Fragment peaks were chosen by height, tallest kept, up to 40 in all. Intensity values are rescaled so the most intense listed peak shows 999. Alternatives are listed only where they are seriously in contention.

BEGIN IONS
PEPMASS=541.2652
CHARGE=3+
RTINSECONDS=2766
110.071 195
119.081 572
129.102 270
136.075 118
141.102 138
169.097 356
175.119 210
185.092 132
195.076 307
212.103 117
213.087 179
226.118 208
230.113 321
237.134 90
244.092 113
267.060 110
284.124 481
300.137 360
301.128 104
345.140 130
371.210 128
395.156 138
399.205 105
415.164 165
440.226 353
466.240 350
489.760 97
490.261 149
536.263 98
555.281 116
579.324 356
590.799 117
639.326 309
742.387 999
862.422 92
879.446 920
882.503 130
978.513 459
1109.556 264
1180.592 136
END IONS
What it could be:
1. TQDPAMVHYIYQR	firm
Modifications: none
Molecular formula: C72H108N20O21S
Calculated mass: 1620.7719 Da
Precursor error: +1.2 ppm
From protein: Olfactomedin-like protein 1 (OLFML1, Q6UWY5)
Protein's organism: Homo sapiens
Precursor neutral mass: 1620.774 Da
Stretches of unproven order: T1-Q2, Y11-Q12
Marked peaks: 175.12 y1, 466.24 y3, 579.32 y4, 742.39 y5, 879.45 y6, 440.23 y6++, 978.51 y7, 489.76 y7++, 1109.56 y8, 555.28 y8++, 1180.59 y9, 590.80 y9++, 639.33 y10++, 230.11 b2, 345.14 b3, 862.42 y6-NH3, 212.10 b2-H2O, 213.09 b2-NH3, 141.10 PA-CO internal, 169.10 PA internal, 237.13 VH internal, 244.09 QD internal, 284.12 DPA internal, 300.14 PAM internal, 301.13 HY internal, 399.21 PAMV internal, 415.16 DPAM internal, 536.26 PAMVH internal, 110.07 immonium H, 136.08 immonium Y

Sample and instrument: organism=Homo sapiens. Experimental condition: clinical group: histologically normal; time: adult; material: prostate; extract: basic reversed-phase peptide fractionation; method: basic reversed-phase fractionation, LTQ Orbitrap Elite; fraction: 09. Fragmentation mode: HCD.